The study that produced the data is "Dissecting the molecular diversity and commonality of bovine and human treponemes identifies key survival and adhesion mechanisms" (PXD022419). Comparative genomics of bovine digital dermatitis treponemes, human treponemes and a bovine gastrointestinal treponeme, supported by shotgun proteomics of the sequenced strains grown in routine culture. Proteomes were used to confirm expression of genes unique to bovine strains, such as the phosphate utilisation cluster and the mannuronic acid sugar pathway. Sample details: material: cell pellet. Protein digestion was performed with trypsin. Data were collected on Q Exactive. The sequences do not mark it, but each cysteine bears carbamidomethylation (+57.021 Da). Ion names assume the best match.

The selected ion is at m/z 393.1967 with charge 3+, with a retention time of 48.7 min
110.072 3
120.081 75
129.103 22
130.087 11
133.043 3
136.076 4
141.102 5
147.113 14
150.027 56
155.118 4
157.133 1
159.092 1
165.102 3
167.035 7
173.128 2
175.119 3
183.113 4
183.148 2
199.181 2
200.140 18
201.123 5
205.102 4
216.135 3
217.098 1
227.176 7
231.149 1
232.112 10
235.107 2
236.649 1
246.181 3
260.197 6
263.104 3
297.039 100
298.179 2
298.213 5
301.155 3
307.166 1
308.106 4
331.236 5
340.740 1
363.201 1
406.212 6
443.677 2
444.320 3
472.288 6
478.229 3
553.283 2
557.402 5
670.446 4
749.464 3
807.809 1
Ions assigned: 147.113 -> y1 +K, 246.181 -> y2 +V, 406.212 -> y3 +C, 553.283 -> y4 +F, 216.135 -> b2 +SK, 363.201 -> b3 +F, 478.229 -> b4 +D, 129.103 -> y1-H2O, 130.087 -> y1-NH3, 120.081 -> Imm-F, 133.043 -> Imm-C(cam)
Rank 1: SKFDFFCVK - very high
Mods: only the fixed ones
Formula: C56H80N12O14S
Calculated monoisotopic mass: 1176.5638 Da
Precursor mass error: +3.8 ppm
Share of listed intensity explained: 32%
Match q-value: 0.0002
From protein: Glycosyl transferase family 1 domain-containing protein (HMPREF9195_00271, A0AA87TFI0)
Position in protein: 127-135
Precursor neutral mass: 1176.568 Da